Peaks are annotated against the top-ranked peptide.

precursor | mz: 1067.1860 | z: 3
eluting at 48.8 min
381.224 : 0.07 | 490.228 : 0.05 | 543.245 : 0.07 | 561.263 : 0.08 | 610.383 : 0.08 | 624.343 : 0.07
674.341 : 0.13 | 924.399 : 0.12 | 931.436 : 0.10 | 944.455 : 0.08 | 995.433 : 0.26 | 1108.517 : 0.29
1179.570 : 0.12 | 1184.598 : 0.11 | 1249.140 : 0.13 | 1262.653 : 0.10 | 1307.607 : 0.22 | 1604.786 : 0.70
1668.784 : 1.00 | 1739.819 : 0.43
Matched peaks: [(924.399, "y6"), (995.433, "y7 +A"), (1108.517, "y8 +L"), (1179.570, "y9 +A"), (1307.607, "y11 +GA"), (1668.784, "y14 +PYT"), (1739.819, "y15 +A"), (1184.598, "b12"), (931.436, "y7-CH4SO"), (1604.786, "y14-CH4SO")]
Peptide matches: {"VAETADSPATLQYLAPYTGAALAEYFM[Oxidation]YR": "probable"}
Mods: oxidation on M27
Molecular formula: C146H215N33O46S
Calculated mass: 3198.5220 Da
Precursor error: +4.4 ppm
Backbone bonds with an ion: 8 of 28
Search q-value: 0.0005
From protein: ATP synthase subunit alpha, chloroplastic (atpA, P56757)
Cleavage: one end was not made by the enzyme
Residues whose order the peaks leave open: V1-Q12, Y13-L14, P16-T18, G19-A20, E24-R29

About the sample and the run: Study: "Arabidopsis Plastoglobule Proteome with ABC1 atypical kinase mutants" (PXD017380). The sample is from Arabidopsis thaliana. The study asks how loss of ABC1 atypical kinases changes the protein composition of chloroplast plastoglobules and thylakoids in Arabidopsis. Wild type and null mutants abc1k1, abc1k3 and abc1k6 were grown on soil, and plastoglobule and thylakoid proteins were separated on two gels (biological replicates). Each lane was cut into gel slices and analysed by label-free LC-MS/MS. Recorded for this sample: strain: Col-0; time: 2.5 weeks growth; medium: soil, 16 hour photoperiod. Cleaved with trypsin. Tandem mass spectra were obtained on Q Exactive.